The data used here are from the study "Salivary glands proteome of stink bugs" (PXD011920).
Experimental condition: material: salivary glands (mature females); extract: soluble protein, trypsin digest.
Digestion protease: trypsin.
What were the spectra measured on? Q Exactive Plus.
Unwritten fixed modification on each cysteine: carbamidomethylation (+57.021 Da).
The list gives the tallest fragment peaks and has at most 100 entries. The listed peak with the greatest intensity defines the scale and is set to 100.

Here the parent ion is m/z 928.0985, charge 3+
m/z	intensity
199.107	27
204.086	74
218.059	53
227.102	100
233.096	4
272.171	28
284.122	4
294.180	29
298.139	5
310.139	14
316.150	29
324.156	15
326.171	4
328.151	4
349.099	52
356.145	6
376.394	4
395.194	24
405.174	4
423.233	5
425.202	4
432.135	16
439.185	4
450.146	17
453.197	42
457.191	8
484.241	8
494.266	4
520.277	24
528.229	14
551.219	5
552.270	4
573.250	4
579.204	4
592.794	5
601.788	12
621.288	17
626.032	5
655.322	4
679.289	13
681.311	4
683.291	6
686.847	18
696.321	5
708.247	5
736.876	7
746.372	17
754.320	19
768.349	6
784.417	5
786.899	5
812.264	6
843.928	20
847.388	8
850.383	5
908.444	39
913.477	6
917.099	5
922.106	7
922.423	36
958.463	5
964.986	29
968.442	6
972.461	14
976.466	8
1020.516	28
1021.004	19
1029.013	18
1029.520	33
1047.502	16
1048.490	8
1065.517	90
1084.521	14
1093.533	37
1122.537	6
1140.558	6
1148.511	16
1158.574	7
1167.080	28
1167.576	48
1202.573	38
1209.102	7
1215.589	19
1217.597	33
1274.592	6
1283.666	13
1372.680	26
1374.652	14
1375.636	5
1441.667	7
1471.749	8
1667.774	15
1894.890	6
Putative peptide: unknown
Precursor neutral mass: 2781.274 Da